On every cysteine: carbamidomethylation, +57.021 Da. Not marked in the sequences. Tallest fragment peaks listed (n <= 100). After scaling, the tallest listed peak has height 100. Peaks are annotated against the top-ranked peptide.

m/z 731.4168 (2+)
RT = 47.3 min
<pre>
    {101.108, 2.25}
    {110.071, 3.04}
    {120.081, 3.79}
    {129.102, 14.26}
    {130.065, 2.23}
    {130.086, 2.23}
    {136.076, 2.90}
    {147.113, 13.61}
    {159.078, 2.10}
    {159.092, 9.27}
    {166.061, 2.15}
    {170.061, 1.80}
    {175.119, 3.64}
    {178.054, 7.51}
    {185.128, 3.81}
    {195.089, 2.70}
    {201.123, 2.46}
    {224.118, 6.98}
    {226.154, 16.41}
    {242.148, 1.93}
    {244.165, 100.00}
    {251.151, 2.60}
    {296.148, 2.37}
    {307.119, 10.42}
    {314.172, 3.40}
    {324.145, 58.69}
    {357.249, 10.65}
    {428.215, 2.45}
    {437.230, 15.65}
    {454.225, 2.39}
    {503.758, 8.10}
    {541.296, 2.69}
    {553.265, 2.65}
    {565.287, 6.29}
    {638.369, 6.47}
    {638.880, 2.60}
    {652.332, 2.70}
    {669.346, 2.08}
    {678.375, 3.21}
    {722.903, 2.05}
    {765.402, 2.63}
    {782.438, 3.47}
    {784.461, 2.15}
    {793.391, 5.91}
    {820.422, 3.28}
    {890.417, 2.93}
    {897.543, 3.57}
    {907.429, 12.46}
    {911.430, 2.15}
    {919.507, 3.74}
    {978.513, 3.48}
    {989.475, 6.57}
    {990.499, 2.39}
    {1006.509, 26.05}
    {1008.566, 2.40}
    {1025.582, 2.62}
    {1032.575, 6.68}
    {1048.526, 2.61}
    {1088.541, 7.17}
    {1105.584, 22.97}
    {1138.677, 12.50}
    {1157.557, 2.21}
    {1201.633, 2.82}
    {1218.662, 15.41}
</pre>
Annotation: {"147.113": "y1 +K", "244.165": "y2 +P", "357.249": "y3 +I", "784.461": "y7", "897.543": "y8 +L", "1025.582": "y9 +Q", "1138.677": "y10 +L", "638.369": "y11(2+) +H", "324.145": "b2 +WH", "437.230": "b3 +L", "565.287": "b4 +Q", "678.375": "b5 +L", "793.391": "b6 +D", "907.429": "b7 +N", "454.225": "b7(2+)", "1006.509": "b8 +V", "503.758": "b8(2+)", "1105.584": "b9 +V", "1218.662": "b10 +I", "129.102": "y1-H2O", "130.086": "y1-NH3", "226.154": "y2-H2O", "1008.566": "y9-NH3", "890.417": "b7-NH3", "989.475": "b8-NH3", "1088.541": "b9-NH3", "1201.633": "b10-NH3", "296.148": "a2", "765.402": "a6", "978.513": "a8", "722.903": "precursor-NH3(2+)", "242.148": "internal LQ", "251.151": "internal HL", "428.215": "internal DNVV", "101.108": "Imm-K", "110.071": "Imm-H", "159.092": "Imm-W"}
Ranking:
- WHLQLDNVVIPK (0.99)
PTMs: none
Formula: C69H108N18O17
Mass error: +3.5 ppm
Matched intensity: 81%
Bond coverage: 11 of 11
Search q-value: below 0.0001
From protein: Oxidoreductase (RAM_34775, A0A9R0P331)
Residues: 221-232
Taxon: Amycolatopsis mediterranei
Order not shown by the fragments: none

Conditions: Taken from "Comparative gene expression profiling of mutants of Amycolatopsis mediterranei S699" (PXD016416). The biological source of the sample is Amycolatopsis mediterranei S699. Sample details: material: cells. The peptides result from digestion with trypsin. The experiment used Q Exactive as its mass spectrometer.